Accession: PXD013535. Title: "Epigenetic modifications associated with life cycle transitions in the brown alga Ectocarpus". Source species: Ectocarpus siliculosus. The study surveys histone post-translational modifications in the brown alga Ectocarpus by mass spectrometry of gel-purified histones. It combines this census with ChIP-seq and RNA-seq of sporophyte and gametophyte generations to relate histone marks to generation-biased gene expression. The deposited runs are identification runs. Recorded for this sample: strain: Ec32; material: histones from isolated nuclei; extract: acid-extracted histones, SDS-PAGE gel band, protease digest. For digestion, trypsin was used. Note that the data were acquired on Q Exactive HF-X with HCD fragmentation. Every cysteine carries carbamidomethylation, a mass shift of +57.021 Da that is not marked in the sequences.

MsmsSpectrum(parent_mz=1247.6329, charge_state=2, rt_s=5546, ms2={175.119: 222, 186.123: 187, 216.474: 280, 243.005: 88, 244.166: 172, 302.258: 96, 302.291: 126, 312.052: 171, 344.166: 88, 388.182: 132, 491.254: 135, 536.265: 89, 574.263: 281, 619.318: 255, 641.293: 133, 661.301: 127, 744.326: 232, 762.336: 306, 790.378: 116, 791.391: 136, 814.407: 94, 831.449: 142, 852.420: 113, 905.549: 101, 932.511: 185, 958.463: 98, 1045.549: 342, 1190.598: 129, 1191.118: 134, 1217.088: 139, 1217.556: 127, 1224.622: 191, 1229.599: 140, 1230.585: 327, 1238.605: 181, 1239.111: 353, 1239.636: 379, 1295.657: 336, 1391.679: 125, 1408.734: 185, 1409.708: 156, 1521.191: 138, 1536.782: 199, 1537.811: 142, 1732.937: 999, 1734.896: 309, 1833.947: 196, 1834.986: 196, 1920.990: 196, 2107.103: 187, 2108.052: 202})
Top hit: DSGKWSTPVQIAYETLVQTTNR, 99%
Molecular formula: C109H172N30O37
Mass error: +0.5 ppm
Matched intensity: 55%
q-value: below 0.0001
Organism: Ectocarpus siliculosus
Order not shown by the fragments: D1-K4, P8-V9, Y13-E14, T15-V17, T19-N21
Annotated peaks: 175.119 y1 | 491.254 y4 | 619.318 y5 | 932.511 y8 | 1224.622 y10 | 1295.657 y11 | 1408.734 y12 | 1536.782 y13 | 1732.937 y15 | 1833.947 y16 | 1920.990 y17 | 2107.103 y18 | 388.182 b4 | 574.263 b5 | 661.301 b6 | 762.336 b7 | 958.463 b9 | 1045.549 y18-NH3(2+) | 744.326 b7-H2O | 1238.605 precursor-H2O(2+) | 1239.111 precursor-NH3(2+) | 186.123 int(GK)